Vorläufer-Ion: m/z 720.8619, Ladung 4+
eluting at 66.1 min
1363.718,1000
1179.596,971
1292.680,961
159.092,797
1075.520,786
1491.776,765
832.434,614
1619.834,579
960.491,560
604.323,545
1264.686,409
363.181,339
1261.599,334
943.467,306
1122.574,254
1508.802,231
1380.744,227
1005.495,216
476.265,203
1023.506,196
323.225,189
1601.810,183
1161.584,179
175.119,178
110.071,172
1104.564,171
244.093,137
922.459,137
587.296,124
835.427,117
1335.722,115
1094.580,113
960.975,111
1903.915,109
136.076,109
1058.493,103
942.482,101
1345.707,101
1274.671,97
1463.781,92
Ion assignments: 175.119 -> y1 +R | 363.181 -> y3 +GM | 476.265 -> y4 +L | 604.323 -> y5 +Q | 832.434 -> y7 +LD | 960.491 -> y8 +Q | 1075.520 -> y9 +D | 1261.599 -> y10 +W | 835.427 -> b4 | 922.459 -> b5 +S | 1023.506 -> b6 +T | 1122.574 -> b7 +V | 1179.596 -> b8 +G | 1292.680 -> b9 +L | 1363.718 -> b10 +A | 1491.776 -> b11 +Q | 1619.834 -> b12 +Q | 960.975 -> b14²⁺ +WD | 587.296 -> y5-NH3 | 942.482 -> y8-H2O | 943.467 -> y8-NH3 | 1058.493 -> y9-NH3 | 1005.495 -> b6-H2O | 1104.564 -> b7-H2O | 1161.584 -> b8-H2O | 1274.671 -> b9-H2O | 1345.707 -> b10-H2O | 1601.810 -> b12-H2O | 1903.915 -> b14-NH3 | 1094.580 -> a7 | 1264.686 -> a9 | 1335.722 -> a10 | 1463.781 -> a11 | 244.093 -> DQ internal | 110.071 -> immonium H | 136.076 -> immonium Y | 159.092 -> immonium W
Interpretation: (+304.21)-YTEHSTVGLAQQWDQLDQLGMR
Match confidence: confident
Next best: none in contention
Mods: a TMTpro tag on the N-terminus; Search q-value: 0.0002; Order not shown by the fragments: Y1-H4, L16-D17, G20-M21

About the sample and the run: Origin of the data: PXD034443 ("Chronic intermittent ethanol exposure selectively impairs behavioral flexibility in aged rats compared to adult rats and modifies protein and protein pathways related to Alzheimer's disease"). Species of origin: Rattus norvegicus. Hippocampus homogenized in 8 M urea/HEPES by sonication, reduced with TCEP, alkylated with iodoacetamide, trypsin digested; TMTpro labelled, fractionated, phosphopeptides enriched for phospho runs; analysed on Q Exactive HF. Recorded for this sample: material: hippocampus; time: young adult (8 weeks old at start); tmt mix: ethanol gavage and water gavage rats; fraction: 24. Protease: trypsin. Data acquired on Q Exactive HF.